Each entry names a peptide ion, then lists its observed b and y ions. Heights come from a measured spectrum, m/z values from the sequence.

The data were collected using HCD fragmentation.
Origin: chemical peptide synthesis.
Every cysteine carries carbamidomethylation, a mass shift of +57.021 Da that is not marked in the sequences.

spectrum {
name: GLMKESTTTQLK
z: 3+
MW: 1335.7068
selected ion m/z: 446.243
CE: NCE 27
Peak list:
147.113 (20) y1+
171.113 (37) b2+
245.155 (4) y4++
260.197 (18) y2+
295.679 (8) y5++
302.153 (2) b3+
388.255 (11) y3+
489.303 (68) y4+
518.288 (42) y9++
559.291 (11) b5+
583.808 (100) y10++
590.351 (77) y5+
640.350 (1) y11++
646.323 (15) b6+
691.398 (12) y6+
747.371 (7) b7+
778.430 (26) y7+
907.473 (53) y8+
1035.568 (6) y9+
}

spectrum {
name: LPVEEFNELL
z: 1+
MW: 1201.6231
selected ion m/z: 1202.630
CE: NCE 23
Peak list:
310.213 (1) b3+
439.255 (5) b4+
568.298 (17) b5+
635.340 (2) y5+
715.366 (20) b6+
764.383 (5) y6+
829.409 (18) b7+
893.425 (6) y7+
958.452 (76) b8+
1071.536 (100) b9+
1089.546 (7) y9+
}

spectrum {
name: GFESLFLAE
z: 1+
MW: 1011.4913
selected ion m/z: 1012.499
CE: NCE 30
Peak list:
148.060 (56) y1+
205.097 (100) b2+
219.098 (66) y2+
334.140 (58) b3+
421.172 (84) b4+
479.250 (36) y4+
534.256 (77) b5+
681.324 (51) b6+
794.408 (38) b7+
}

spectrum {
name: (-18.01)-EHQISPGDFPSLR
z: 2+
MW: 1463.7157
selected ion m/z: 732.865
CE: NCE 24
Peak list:
175.119 (5) y1+
249.098 (25) b2+
288.203 (1) y2+
375.235 (2) y3+
377.157 (100) b3+
444.732 (2) y8++
472.288 (19) y4+
488.248 (2) y9++
490.241 (79) b4+
577.273 (75) b5+
608.820 (6) y11++
619.356 (32) y5+
674.326 (1) b6+
731.347 (1) b7+
734.383 (2) y6+
791.405 (4) y7+
846.374 (11) b8+
888.457 (83) y8+
975.489 (66) y9+
993.442 (5) b9+
1088.573 (18) y10+
1216.632 (6) y11+
}

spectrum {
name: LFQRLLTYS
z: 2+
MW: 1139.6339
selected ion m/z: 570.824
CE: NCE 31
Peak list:
106.050 (20) y1+
261.160 (39) b2+
269.113 (82) y2+
370.161 (13) y3+
386.247 (5) b6++
389.218 (9) b3+
436.771 (11) b7++
545.319 (17) b4+
658.404 (24) b5+
752.430 (14) y6+
771.488 (75) b6+
872.535 (100) b7+
880.489 (63) y7+
1027.557 (24) y8+
1035.599 (16) b8+
}

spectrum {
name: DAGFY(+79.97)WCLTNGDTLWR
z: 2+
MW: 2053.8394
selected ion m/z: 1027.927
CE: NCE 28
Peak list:
175.119 (22) y1+
187.071 (11) b2+
244.093 (41) b3+
361.198 (24) y2+
391.161 (21) b4+
474.282 (5) y3+
575.330 (29) y4+
634.191 (39) b5+
747.378 (32) y6+
820.270 (19) b6+
861.421 (54) y7+
962.469 (100) y8+
980.301 (13) b7+
1075.553 (59) y9+
1093.385 (5) b8+
1235.584 (86) y10+
1421.663 (60) y11+
1664.693 (25) y12+
}

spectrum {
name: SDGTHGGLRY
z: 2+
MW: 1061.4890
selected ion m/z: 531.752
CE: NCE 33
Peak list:
182.081 (5) y1+
203.066 (15) b2+
260.088 (11) b3+
338.182 (4) y2+
351.688 (75) y6++
361.135 (3) b4+
402.212 (7) y7++
430.722 (48) y8++
441.215 (18) b9++
451.266 (2) y3+
488.236 (15) y9++
498.194 (8) b5+
508.288 (15) y4+
555.216 (3) b6+
565.309 (100) y5+
612.237 (1) b7+
702.368 (48) y6+
725.321 (2) b8+
803.416 (5) y7+
860.437 (12) y8+
975.464 (1) y9+
}

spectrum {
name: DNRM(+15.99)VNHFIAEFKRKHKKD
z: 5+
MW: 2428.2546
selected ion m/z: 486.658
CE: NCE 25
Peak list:
134.045 (30) y1+
362.889 (100) y8+++
442.196 (10) b7++
467.277 (10) y11+++
515.730 (20) b8++
516.300 (20) y12+++
543.830 (20) y8++
561.986 (30) y13+++
572.272 (20) b9++
607.790 (10) b10++
643.870 (20) y10++
672.312 (30) b11++
}

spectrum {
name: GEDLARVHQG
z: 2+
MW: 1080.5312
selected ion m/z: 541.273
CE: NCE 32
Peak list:
187.071 (59) b2+
204.098 (28) y2+
302.098 (37) b3+
341.157 (14) y3+
390.727 (14) y7++
415.182 (3) b4+
439.728 (34) b8++
440.225 (18) y4+
448.241 (40) y8++
503.757 (29) b9++
512.762 (8) y9++
596.326 (12) y5+
642.321 (26) b6+
667.363 (45) y6+
741.389 (26) b7+
780.448 (17) y7+
878.448 (100) b8+
895.474 (45) y8+
}

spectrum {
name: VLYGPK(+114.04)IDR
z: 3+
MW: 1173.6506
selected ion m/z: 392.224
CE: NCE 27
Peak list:
175.119 (14) y1+
213.160 (20) b2+
290.146 (13) y2+
323.188 (2) y4++
371.714 (100) y5++
400.225 (63) y6++
403.230 (29) y3+
433.245 (1) b4+
481.756 (54) y7++
538.298 (3) y8++
645.368 (11) y4+
742.421 (25) y5+
799.442 (36) y6+
962.505 (3) y7+
}

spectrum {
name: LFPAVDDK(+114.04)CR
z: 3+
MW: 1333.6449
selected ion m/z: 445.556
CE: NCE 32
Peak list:
175.119 (33) y1+
261.160 (33) b2+
335.150 (24) y2+
453.709 (10) y6++
489.227 (5) y7++
537.753 (56) y8++
577.287 (30) y3+
692.314 (38) y4+
807.341 (85) y5+
906.410 (100) y6+
977.447 (73) y7+
}

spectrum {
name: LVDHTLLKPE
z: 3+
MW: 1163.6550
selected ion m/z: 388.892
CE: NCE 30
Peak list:
187.108 (2) y3++
213.160 (3) b2+
245.113 (100) y2+
373.208 (11) y3+
419.245 (18) y7++
476.759 (15) y8++
486.292 (7) y4+
526.293 (14) y9++
566.293 (10) b5+
599.376 (5) y5+
679.377 (6) b6+
700.424 (8) y6+
}

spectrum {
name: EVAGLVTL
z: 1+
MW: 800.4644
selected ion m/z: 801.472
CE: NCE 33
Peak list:
132.102 (2) y1+
229.118 (22) b2+
233.150 (21) y2+
300.155 (18) b3+
332.218 (5) y3+
357.177 (60) b4+
470.261 (100) b5+
569.329 (18) b6+
670.377 (5) b7+
}

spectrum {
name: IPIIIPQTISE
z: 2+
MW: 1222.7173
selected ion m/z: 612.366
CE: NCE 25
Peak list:
148.060 (21) y1+
211.144 (3) b2+
235.092 (100) y2+
324.228 (11) b3+
348.177 (7) y3+
437.312 (27) b4+
449.224 (3) y4+
550.396 (46) b5+
674.336 (37) y6+
775.508 (11) b7+
876.555 (46) b8+
989.639 (39) b9+
1076.671 (7) b10+
}